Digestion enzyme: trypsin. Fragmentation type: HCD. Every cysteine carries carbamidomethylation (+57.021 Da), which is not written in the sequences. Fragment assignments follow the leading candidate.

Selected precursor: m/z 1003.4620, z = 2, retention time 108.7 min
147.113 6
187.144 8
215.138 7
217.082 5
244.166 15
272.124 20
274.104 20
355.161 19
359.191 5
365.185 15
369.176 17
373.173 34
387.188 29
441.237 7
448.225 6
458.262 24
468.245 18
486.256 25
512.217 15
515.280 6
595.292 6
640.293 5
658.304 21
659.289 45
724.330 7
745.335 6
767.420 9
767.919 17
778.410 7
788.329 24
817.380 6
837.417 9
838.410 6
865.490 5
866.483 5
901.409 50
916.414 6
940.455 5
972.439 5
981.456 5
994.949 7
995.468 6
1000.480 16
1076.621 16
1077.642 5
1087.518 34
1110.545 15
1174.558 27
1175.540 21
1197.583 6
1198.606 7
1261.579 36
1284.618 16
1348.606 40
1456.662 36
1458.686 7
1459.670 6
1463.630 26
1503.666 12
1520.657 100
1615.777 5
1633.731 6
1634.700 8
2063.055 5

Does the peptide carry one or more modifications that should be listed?
Reportable modification: yes; oxidation on M16.

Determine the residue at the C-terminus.
K = lysine.

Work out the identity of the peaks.
147.113: y1 +K, 365.185: y3 +SM, 512.217: y4 +M[+15.9949], 659.289: y5 +F, 788.329: y6 +E, 901.409: y7 +L, 1000.480: y8 +V, 1087.518: y9 +S, 1174.558: y10 +S, 1261.579: y11 +S, 1348.606: y12 +S, 1463.630: y13 +D, 1520.657: y14 +G, 1633.731: y15 +L, 817.380: y15^2, 272.124: b3 +VGD, 373.173: b4 +T, 486.256: b5 +L, 658.304: b7 +GD, 745.335: b8 +S, 448.225: y4-CH4SO, 595.292: y5-CH4SO, 724.330: y6-CH4SO, 837.417: y7-CH4SO, 1110.545: y10-CH4SO, 1197.583: y11-CH4SO, 1284.618: y12-CH4SO, 1456.662: y14-CH4SO, 916.414: y17-H2O^2, 355.161: b4-H2O, 468.245: b5-H2O, 640.293: b7-H2O, 458.262: a5, 994.949: precursor-NH3^2, 187.144: internal TL-CO, 215.138: internal TL, 217.082: internal DT, 274.104: internal GDT, 387.188: internal GDTL

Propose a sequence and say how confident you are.
VGDTLGDSSSSVLEFM[+15.9949]SMK
How sure: high

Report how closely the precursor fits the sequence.
m/z (calc) = 1003.4583; error = +3.7 ppm.

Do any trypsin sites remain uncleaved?
None were missed.